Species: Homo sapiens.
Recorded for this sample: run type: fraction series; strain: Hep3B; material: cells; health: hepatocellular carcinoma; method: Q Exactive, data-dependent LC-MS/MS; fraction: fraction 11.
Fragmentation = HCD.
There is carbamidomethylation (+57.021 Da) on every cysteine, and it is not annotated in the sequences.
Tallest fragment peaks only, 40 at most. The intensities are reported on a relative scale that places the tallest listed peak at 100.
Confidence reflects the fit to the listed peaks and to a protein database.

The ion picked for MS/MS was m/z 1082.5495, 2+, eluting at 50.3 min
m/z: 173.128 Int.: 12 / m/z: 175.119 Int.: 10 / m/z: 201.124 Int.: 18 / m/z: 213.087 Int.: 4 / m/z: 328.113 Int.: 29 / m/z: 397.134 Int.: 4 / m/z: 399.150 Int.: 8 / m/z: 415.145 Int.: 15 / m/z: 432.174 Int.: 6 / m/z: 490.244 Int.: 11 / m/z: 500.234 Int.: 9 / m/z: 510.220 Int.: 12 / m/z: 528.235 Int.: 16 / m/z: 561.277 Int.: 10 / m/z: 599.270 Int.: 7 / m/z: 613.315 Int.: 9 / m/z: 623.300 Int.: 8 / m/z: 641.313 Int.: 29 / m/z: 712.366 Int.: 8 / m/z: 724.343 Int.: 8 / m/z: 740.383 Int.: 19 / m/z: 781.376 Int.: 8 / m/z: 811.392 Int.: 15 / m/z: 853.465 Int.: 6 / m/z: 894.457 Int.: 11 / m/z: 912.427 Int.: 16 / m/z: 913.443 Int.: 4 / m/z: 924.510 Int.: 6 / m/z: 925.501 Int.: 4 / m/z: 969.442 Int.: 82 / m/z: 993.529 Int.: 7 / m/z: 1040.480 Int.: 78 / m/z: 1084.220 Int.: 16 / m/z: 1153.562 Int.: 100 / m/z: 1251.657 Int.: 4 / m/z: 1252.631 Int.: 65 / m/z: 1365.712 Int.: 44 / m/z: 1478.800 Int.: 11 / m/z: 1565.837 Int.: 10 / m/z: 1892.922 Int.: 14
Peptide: SLAPDDSLLVLAGTSYAWER (prob. 99%)
Modified residues: none; Formula: C97H150N24O32; Monoisotopic mass: 2163.0848 Da; Precursor mass error: -0.2 ppm; Source protein: 3-hydroxyanthranilate 3,4-dioxygenase (HAAO, P46952); Precursor neutral mass: 2163.084 Da; Order taken from the database: S1-L2, A3-D6, T14-S15, W18-E19
Peak annotations: {"y10": 1153.56, "y8": 969.44, "y9": 1040.48, "y11": 1252.63, "y12": 1365.71, "int(PDD)": 328.11, "int(PDDSLL)": 641.31, "b2": 201.12, "y7": 912.43, "int(PDDS)": 415.15, "a2": 173.13, "y13": 1478.80, "y3": 490.24, "b9-H2O": 894.46, "y4": 561.28, "y1": 175.12, "y14": 1565.84, "int(APDD)": 399.15, "y5": 724.34, "b8-H2O": 781.38, "b6": 599.27, "b10-H2O": 993.53, "int(PD)": 213.09}